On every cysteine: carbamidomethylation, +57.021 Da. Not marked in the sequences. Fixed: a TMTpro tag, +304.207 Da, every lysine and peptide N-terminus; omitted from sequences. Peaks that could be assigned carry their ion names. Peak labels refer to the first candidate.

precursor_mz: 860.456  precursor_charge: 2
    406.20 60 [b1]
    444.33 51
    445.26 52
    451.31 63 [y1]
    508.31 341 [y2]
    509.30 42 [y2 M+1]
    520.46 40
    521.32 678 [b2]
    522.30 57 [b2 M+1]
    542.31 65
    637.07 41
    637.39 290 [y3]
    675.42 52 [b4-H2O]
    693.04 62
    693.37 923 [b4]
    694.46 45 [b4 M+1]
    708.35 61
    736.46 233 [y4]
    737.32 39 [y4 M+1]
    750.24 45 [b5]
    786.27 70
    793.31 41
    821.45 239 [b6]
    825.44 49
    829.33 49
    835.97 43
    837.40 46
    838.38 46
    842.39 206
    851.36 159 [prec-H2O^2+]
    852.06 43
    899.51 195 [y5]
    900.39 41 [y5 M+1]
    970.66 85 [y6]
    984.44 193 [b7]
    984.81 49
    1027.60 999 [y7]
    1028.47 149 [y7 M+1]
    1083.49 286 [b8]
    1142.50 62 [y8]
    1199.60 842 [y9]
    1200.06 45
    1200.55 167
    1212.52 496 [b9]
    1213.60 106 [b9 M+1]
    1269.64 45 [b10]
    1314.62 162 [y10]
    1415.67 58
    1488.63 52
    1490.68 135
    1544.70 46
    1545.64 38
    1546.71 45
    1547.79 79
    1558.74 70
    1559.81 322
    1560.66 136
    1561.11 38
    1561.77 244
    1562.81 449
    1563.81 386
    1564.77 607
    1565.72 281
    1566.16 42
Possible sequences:
* TDGDGAYVEGK: 99%
PTMs: only the fixed ones
Formula: C62[13C]14H120N14[15N]4O26
Calculated monoisotopic mass: 1718.8972 Da
Intensity explained: 62%
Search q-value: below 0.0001
Source protein: Membrane-associated zinc metalloprotease (KY5_5840, A0A291QH23)
Organism: Streptomyces formicae
Observed mass: 1718.897 Da

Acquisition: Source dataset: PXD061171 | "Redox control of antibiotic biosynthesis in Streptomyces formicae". Sample from Streptomyces formicae. The sample: material: whole-cell biomass; medium: SFM agar; time: 5 days growth. The enzyme used for digestion was trypsin. The fragmentation method was CID, and the measurements were made on Orbitrap Eclipse. Fragment m/z values are accurate only to about 0.5.